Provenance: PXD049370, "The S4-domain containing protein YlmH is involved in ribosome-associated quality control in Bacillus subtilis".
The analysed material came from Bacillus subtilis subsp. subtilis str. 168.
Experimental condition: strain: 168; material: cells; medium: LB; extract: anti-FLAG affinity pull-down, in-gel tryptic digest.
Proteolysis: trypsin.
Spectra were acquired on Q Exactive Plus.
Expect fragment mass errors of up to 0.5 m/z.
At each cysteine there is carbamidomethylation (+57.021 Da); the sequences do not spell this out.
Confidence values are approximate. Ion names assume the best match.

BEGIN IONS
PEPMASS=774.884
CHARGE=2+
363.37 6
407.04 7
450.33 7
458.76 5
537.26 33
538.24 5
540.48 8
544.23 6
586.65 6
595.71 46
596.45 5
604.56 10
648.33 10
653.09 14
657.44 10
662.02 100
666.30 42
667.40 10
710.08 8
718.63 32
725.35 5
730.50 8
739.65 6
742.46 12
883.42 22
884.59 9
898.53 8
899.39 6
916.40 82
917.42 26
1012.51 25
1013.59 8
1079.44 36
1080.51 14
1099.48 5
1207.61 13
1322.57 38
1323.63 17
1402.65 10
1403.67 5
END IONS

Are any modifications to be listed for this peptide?
No, none to report.

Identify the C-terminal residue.
Lysine, symbol K.

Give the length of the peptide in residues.
Length: 13 residues.

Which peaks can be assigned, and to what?
363.37 -> y(3) | 450.33 -> y(4) | 458.76 -> y(8)++ | 537.26 -> y(5) | 538.24 -> y(5) 13C | 540.48 -> y(9)++ | 604.56 -> y(10)++ | 648.33 -> y(6)-H2O | 662.02 -> y(11)++ | 666.30 -> y(6) | 667.40 -> y(6) 13C | 718.63 -> y(12)++ | 742.46 -> a(6) | 883.42 -> b(7) | 884.59 -> b(7) 13C | 898.53 -> y(8)-H2O | 916.40 -> y(8) | 917.42 -> y(8) 13C | 1012.51 -> b(8) | 1013.59 -> b(8) 13C | 1079.44 -> y(9) | 1080.51 -> y(9) 13C | 1099.48 -> b(9) | 1207.61 -> y(10) | 1322.57 -> y(11) | 1323.63 -> y(11) 13C | 1402.65 -> b(12) | 1403.67 -> b(12) 13C

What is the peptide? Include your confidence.
#1 IIDQYHIESSSEK (prob. 0.99)

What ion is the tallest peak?
What appears at m/z 662.02 is y(11)++, namely the last 11 residues (DQYHIESSSEK), charge 2+.

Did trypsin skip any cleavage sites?
The peptide contains none.

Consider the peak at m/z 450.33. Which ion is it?
The signal at m/z 450.33 is annotated y(4): the last 4 residues (SSEK), charge 1+.

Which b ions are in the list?
b7, b8, b9 and b12.